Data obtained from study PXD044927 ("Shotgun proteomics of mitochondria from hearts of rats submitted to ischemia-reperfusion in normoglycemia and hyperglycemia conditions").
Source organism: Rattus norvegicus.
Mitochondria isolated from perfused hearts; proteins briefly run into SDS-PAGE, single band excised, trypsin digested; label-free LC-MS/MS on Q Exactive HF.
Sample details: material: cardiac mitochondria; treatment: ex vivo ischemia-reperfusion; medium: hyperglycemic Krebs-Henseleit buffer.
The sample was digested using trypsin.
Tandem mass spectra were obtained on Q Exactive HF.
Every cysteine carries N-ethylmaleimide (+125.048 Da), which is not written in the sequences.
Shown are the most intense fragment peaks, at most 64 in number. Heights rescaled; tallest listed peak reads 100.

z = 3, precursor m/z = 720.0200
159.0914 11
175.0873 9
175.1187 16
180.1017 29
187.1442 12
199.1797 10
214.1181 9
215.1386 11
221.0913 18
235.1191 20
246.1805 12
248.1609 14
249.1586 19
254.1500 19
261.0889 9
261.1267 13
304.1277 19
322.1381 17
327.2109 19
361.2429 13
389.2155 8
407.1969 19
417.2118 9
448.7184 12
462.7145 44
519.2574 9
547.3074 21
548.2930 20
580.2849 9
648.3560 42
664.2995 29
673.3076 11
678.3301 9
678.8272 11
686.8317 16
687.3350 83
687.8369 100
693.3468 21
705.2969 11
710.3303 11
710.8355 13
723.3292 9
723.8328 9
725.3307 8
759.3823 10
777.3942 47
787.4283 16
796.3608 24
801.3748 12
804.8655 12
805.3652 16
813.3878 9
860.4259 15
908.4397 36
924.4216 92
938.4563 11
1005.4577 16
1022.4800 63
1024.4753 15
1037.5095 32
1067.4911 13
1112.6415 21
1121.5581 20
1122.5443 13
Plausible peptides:
- IM(ox)PHTEAQIVNMETGELTK - 0.99
Mods: oxidation on M2; Formula: C91H152N24O32S2; Explained intensity: 41%; Backbone bonds with an ion: 12 of 18; Precursor neutral mass: 2157.038 Da; Residues whose order the peaks leave open: I1-M2, P3-E6, G15-E16, T18-K19
Peak labels: 248.1609 -> y2 | 361.2429 -> y3 | 547.3074 -> y5 | 648.3560 -> y6 | 777.3942 -> y7 | 908.4397 -> y8 | 1022.4800 -> y9 | 1121.5581 -> y10 | 261.1267 -> b2 | 725.3307 -> b6 | 796.3608 -> b7 | 924.4216 -> b8 | 462.7145 -> b8 2+ | 1037.5095 -> b9 | 519.2574 -> b9 2+ | 759.3823 -> y7-H2O | 1005.4577 -> y9-NH3 | 860.4259 -> b8-CH4SO | 664.2995 -> PHTEAQ internal